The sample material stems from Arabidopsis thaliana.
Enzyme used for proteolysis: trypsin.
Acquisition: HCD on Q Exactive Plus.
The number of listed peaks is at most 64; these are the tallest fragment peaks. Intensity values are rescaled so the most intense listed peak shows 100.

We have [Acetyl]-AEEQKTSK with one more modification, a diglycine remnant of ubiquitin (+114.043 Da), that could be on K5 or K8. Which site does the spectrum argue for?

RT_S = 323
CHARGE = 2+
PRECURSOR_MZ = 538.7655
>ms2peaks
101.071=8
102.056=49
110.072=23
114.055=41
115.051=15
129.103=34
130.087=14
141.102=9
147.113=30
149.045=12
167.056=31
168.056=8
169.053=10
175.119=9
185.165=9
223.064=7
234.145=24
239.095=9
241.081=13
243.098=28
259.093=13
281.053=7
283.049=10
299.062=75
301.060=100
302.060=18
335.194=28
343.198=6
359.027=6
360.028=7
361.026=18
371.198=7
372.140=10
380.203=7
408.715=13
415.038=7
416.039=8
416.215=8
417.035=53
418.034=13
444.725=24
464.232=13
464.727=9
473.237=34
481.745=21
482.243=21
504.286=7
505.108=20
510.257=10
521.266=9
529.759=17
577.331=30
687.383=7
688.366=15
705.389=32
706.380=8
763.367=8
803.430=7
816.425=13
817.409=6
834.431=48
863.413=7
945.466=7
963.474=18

The modification resides on K5; written in full, [Acetyl]-AEEQK[GG]TSK. With the modification on K5 there is a fit to y1 at 147.113, y2 at 234.145 and y3 at 335.194; with it on K8 there is not.

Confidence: high, 99%
Annotation:
y1 147.113
y2 234.145
y3 335.194
y4 577.331
y5 705.389
y6 834.431
y7 963.474
y7++ 482.243
b1 114.055
b2 243.098
b3 372.140
y1-H2O 129.103
y1-NH3 130.087
y5-H2O 687.383
y5-NH3 688.366
y6-H2O 816.425
y6-NH3 817.409
y6-H2O++ 408.715
y7-H2O 945.466
y7-H2O++ 473.237
precursor-H2O++ 529.759
immonium Q 101.071
immonium E 102.056